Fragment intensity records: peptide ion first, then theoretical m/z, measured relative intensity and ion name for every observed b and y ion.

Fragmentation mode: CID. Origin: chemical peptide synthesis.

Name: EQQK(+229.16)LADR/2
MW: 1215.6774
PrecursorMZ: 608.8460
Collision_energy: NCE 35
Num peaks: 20
175.119 210 y1
237.637 20 y4++
258.108 30 b2
290.146 70 y2
361.183 80 y3
372.216 20 b4++
386.167 40 b3
416.266 70 y5++
428.758 70 b5++
464.277 60 b6++
474.267 210 y4
480.295 270 y6++
521.790 170 b7++
544.325 709 y7++
743.425 100 b4
831.525 80 y5
856.509 110 b5
927.546 70 b6
959.584 20 y6
1042.573 999 b7

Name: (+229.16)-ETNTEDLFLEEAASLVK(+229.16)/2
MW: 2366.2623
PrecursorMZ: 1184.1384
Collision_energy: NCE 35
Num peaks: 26
376.276 180 y1
460.260 100 b2
475.344 220 y2
574.303 100 b3
588.428 50 y3
675.460 220 y4
746.497 180 y5
804.394 250 b5
817.534 210 y6
919.421 999 b6
946.577 60 y7
954.512 20 y15++
1032.505 260 b7
1075.620 160 y8
1292.657 110 b9
1335.772 190 y10
1421.700 150 b10
1448.856 420 y11
1550.742 150 b11
1563.883 70 y12
1621.779 130 b12
1692.817 290 b13
1779.849 40 b14
1793.973 100 y14
1908.016 20 y15
1992.001 140 b16

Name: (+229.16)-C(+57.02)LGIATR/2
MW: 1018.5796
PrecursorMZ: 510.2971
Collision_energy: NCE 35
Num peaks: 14
175.119 340 y1
230.648 220 y4++
259.158 170 y5++
276.167 50 y2
347.204 80 y3
390.201 430 b1
460.288 70 y4
503.285 180 b2
517.309 250 y5
560.306 500 b3
630.393 460 y6
673.390 889 b4
744.428 999 b5
845.475 589 b6